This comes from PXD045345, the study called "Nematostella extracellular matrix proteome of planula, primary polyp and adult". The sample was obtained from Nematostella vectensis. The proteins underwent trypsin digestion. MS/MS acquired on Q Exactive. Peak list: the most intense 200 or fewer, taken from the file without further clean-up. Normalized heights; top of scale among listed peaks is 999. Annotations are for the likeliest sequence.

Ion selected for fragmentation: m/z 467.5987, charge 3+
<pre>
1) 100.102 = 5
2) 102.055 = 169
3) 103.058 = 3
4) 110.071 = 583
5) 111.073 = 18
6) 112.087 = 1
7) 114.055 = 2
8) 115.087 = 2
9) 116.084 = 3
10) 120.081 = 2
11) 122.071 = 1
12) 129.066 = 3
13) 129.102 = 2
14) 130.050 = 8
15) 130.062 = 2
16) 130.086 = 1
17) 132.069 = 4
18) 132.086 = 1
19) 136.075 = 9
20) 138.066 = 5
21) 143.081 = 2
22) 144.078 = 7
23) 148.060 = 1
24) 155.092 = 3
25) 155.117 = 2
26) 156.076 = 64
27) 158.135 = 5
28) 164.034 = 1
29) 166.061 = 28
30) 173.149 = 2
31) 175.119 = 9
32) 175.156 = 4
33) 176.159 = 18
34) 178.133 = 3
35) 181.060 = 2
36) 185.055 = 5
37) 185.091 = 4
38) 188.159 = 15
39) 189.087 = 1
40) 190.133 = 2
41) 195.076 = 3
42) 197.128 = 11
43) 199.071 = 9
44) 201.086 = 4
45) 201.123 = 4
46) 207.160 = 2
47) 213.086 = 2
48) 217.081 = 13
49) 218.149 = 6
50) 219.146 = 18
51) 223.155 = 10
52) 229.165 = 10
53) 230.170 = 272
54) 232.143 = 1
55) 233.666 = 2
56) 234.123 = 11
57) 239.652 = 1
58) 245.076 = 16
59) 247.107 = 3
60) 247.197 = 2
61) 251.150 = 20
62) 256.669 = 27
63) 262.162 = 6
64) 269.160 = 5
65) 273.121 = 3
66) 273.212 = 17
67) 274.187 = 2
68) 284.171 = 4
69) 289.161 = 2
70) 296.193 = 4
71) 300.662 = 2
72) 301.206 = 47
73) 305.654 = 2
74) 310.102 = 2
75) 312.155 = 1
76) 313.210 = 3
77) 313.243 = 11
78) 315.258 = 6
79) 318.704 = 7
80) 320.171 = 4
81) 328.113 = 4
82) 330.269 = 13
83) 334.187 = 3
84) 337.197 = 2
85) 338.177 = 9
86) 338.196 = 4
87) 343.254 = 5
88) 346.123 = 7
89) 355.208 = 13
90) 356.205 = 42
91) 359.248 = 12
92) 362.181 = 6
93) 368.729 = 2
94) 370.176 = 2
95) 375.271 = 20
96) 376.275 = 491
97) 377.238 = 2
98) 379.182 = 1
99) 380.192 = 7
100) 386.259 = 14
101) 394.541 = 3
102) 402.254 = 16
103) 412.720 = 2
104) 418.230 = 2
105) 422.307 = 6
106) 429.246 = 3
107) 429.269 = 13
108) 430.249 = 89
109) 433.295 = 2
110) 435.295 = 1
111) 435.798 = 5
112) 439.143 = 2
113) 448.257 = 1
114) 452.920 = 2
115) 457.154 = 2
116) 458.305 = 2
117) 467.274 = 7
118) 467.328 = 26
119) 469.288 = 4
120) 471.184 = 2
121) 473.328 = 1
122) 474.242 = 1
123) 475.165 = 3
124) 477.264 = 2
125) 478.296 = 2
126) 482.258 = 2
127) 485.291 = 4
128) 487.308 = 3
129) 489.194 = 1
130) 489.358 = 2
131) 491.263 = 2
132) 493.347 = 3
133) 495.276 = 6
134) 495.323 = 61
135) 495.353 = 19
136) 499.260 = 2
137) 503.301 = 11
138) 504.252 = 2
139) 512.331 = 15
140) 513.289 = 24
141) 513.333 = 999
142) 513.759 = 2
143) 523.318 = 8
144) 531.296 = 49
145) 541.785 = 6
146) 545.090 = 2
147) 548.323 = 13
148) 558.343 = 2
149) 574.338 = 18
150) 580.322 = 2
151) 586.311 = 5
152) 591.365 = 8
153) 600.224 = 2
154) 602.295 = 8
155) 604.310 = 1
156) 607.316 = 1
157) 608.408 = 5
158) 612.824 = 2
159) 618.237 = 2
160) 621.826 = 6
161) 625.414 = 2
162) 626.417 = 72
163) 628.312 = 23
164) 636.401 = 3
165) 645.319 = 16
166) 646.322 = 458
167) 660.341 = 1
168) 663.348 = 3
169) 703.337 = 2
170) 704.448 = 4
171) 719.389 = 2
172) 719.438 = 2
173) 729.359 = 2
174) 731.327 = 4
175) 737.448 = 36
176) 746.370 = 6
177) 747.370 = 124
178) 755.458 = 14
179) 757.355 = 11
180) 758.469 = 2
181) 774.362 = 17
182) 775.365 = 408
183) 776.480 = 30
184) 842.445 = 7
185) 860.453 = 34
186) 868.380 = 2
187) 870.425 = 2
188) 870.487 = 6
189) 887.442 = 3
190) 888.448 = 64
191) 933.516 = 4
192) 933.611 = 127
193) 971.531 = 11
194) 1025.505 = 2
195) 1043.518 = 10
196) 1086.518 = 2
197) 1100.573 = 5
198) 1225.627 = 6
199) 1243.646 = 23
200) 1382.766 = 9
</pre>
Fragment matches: {"376.275": "y1 +K(tmt)", "513.333": "y2 +H", "626.417": "y3 +I", "755.458": "y4 +E", "870.487": "y5 +D", "971.531": "y6 +T", "1100.573": "y7 +E", "301.206": "b1 +(tmt)-A", "430.249": "b2 +E", "531.296": "b3 +T", "646.322": "b4 +D", "775.365": "b5 +E", "888.448": "b6 +I", "1025.505": "b7 +H", "359.248": "y1-NH3", "495.323": "y2-H2O", "608.408": "y3-H2O", "737.448": "y4-H2O", "477.264": "y6-H2O²⁺", "541.785": "y7-H2O²⁺", "513.289": "b3-H2O", "628.312": "b4-H2O", "757.355": "b5-H2O", "504.252": "b7-H2O²⁺", "273.212": "a1", "402.254": "a2", "503.301": "a3", "747.370": "a5", "860.453": "a6", "189.087": "int(TD-CO)", "199.071": "int(TD-H2O)", "217.081": "int(TD)", "223.155": "int(IH-CO)", "245.076": "int(DE)", "251.150": "int(IH)", "328.113": "int(ETD-H2O)", "346.123": "int(ETD)", "362.181": "int(EIH-H2O)", "380.192": "int(EIH)", "475.165": "int(ETDE)", "102.055": "Imm-E", "110.071": "Imm-H", "230.170": "cleaved tag", "103.058": "Imm-E iso1", "111.073": "Imm-H iso1"}
Shortlist:
* (tmt)-AETDEIHK(tmt)	99%
Mods: a TMT 6/10/11-plex tag on the N-terminus and a TMT 6/10/11-plex tag on K8
Molecular formula: C55[13C]8H103N13[15N]2O20
Monoisotopic mass: 1399.7713 Da
Mass error: +2.1 ppm
Matched intensity: 80%
Bond coverage: 7 of 7
Residues whose order the peaks leave open: none